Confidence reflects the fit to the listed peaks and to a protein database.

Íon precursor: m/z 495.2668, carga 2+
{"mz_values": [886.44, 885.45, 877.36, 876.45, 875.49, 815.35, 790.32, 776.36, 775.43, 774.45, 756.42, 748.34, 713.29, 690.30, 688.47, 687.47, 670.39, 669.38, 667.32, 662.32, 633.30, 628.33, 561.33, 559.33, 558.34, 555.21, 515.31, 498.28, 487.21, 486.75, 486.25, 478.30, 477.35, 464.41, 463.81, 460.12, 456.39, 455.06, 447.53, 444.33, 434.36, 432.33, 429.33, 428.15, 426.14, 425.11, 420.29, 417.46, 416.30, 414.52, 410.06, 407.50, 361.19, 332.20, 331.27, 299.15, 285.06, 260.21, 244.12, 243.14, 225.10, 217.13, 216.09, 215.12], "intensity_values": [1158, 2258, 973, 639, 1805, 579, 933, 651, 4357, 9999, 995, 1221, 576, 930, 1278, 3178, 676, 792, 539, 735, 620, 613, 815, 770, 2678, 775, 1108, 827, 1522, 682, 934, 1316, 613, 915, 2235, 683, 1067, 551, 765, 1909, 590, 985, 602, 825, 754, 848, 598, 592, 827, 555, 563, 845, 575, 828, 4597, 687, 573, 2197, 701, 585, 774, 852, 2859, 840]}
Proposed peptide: NTSENIALK, 0.99
Modifications: none
Formula: C41H72N12O16
Theoretical neutral mass: 988.5189 Da
Precursor error: +0.1 ppm
Intensity explained: 52%
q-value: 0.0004
Precursor neutral mass: 988.519 Da
Fragment matches:
260.21	y2
331.27	y3
444.33	y4
558.34	y5
687.47	y6
774.45	y7
875.49	y8
216.09	b2
432.33	b4
243.14	y2-NH3
669.38	y6-H2O
756.42	y7-H2O
285.06	b3-H2O
713.29	b7-NH3
486.25	p-H2O++
559.33	y5 iso1
688.47	y6 iso1
775.43	y7 iso1
876.45	y8 iso1

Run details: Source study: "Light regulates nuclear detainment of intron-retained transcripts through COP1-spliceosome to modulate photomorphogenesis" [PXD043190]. Sample origin: Arabidopsis thaliana. Recorded for this sample: genotype: DCS5 overexpression (YFP tag); treatment: immunoprecipitation bait DCS5 (YFP tag). The sample was digested using trypsin. Run on Orbitrap Fusion, fragmented with HCD. The fragment scans are low resolution (about ±0.5 m/z).